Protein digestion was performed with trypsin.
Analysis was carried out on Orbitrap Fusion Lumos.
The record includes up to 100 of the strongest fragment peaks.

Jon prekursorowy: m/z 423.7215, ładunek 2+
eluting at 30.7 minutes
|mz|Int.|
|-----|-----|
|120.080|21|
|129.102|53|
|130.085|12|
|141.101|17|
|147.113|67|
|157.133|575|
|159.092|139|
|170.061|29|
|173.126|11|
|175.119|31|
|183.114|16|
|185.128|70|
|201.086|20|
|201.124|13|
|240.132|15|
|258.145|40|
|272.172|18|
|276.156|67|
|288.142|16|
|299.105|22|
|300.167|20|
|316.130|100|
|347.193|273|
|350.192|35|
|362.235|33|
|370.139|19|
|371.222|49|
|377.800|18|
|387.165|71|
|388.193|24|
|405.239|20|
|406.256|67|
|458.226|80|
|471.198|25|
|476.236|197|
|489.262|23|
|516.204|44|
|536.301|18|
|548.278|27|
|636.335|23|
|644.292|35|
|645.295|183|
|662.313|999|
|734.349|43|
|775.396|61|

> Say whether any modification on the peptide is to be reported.
No.

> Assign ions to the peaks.
* 147.113 = y1
* 276.156 = y2
* 347.193 = y3
* 476.236 = y4
* 662.313 = y5
* 775.396 = y6
* 185.128 = b2
* 129.102 = y1-H2O
* 130.085 = y1-NH3
* 258.145 = y2-H2O
* 458.226 = y4-H2O
* 645.295 = y5-NH3
* 157.133 = a2
* 201.086 = internal-EA
* 316.130 = internal-WE
* 387.165 = internal-WEA
* 159.092 = immonium W

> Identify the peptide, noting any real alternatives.
ALWEAEK
Certainty: very strong

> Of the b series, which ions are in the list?
b2.

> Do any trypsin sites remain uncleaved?
Missed sites: 0.

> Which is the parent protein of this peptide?
Protein phosphatase 1 regulatory subunit 12B (Mbs, M9NEB2), residues 1180 to 1186; it is shared, with other genes numbering 1.

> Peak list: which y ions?
y1, y2, y3, y4, y5 and y6.